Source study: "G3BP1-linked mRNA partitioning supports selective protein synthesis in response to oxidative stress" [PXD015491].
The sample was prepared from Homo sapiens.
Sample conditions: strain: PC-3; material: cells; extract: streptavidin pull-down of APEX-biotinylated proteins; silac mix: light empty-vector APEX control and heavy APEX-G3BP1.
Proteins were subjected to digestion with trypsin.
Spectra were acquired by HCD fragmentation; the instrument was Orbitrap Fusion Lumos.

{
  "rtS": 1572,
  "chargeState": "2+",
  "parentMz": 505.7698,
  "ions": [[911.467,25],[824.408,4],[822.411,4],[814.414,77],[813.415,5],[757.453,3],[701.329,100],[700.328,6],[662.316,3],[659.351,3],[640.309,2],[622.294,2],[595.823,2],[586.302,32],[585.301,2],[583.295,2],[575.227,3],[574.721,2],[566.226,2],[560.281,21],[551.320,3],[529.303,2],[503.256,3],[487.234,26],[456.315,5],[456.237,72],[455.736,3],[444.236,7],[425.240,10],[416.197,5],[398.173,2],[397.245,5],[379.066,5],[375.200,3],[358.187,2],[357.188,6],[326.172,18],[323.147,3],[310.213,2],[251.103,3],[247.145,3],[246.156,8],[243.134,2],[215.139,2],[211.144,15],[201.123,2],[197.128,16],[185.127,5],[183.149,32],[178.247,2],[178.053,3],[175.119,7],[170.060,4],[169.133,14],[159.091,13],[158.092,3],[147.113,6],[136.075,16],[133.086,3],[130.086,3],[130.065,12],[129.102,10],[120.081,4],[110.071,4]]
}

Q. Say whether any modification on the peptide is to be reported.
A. Yes. To be listed: carbamidomethylation on C7 and a heavy SILAC label on R9.

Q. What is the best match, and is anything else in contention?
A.
- VPLDVAC[+57.0215]AR[+10.0083] (confident)

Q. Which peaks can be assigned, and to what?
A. 169.133 is a2; 183.149 is int(PL-28); 185.127 is y1; 197.128 is b2; 211.144 is int(PL); 310.213 is b3; 326.172 is int(PLD); 397.245 is a4; 416.197 is y3; 425.240 is b4; 456.237 is y8(2+); 487.234 is y4; 586.302 is y5; 701.329 is y6; 814.414 is y7; 911.467 is y8

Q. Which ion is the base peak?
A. The ion observed at m/z 701.329 is y6. It represents the last 6 residues (DVACAR), charge 1+.

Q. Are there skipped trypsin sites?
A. None were missed.